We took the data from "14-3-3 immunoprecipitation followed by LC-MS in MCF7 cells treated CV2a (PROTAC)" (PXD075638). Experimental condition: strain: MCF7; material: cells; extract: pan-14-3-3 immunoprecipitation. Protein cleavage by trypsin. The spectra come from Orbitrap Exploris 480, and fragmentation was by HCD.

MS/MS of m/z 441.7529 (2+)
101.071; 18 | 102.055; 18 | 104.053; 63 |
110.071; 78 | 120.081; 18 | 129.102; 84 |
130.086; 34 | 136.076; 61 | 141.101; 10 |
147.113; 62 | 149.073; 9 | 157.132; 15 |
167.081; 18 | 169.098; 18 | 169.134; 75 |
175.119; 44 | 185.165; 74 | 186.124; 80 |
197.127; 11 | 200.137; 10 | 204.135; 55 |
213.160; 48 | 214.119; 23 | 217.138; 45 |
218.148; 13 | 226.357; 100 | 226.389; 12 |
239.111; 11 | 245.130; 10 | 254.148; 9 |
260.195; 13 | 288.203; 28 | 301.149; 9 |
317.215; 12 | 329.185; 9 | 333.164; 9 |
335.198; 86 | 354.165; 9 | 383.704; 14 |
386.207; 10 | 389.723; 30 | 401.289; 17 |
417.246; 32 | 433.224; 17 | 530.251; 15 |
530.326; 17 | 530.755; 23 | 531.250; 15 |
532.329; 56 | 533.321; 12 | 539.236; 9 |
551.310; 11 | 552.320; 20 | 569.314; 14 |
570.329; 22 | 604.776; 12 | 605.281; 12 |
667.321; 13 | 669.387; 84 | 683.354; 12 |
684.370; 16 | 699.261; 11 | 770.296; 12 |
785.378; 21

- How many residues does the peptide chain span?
  Number of residues: 7.

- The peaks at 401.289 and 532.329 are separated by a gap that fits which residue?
  The match is methionine (M): gap 131.040, residue mass 131.040.

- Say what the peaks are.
  - 175.119: y1 +R
- 288.203: y2 +L
- 401.289: y3 +L
- 532.329: y4 +M
- 669.387: y5 +H
- 335.198: y5++
- 214.119: b2 +NV
- 333.164: b3-H2O
- 186.124: a2
- 104.053: immonium M
- 110.071: immonium H

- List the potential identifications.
  NVHMLLR
ID confidence: firm, 99%

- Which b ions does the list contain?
  b2.

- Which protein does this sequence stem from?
  Trafficking protein particle complex subunit 10 (TRAPPC10, P48553), residues 698 to 704.

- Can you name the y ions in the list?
  y1, y2, y3, y4 and y5.